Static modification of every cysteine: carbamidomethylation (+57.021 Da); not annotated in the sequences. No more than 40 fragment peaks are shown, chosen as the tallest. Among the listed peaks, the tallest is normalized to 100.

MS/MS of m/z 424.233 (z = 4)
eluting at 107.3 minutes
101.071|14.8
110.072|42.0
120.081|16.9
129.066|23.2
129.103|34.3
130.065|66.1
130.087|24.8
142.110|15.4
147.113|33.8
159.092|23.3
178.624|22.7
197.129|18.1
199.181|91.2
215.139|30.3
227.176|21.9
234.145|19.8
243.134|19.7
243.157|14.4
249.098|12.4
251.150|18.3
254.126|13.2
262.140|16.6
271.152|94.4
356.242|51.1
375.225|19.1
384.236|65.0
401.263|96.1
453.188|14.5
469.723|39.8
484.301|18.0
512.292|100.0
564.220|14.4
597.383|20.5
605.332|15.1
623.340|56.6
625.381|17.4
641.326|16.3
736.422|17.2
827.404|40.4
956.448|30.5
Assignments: y1 = 147.113, y2 = 262.140, y3 = 375.225, y5 = 641.326, y6 = 827.404, y7 = 956.448, b2 = 271.152, b3 = 384.236, b4 = 512.292, b5 = 625.381, y1-H2O = 129.103, y1-NH3 = 130.087, y7-H2O++ = 469.723, b2-NH3 = 254.126, a2 = 243.157, a3 = 356.242, a4 = 484.301, a5 = 597.383, int(II-CO) = 199.181, int(IE-CO) = 215.139, int(II) = 227.176, int(IE) = 243.134, int(HL) = 251.150, int(WEH) = 453.188, imm. Q = 101.071, imm. H = 110.072, imm. W = 159.092
Ranked matches:
#1 RNIQIIEWEHLDK 0.99
Theoretical neutral mass: 1692.8948 Da
Bonds covered: 10 of 12
Protein: Solute carrier family 25 member 44 (SLC25A44, Q96H78)
Organism: Homo sapiens
Order not fixed by the main ion series: R1-N2, E9-H10

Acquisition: The sample was taken from Homo sapiens. Sample conditions: method: Q Exactive, LC-MS/MS. Proteins were digested with trypsin. Fragmentation mode: HCD.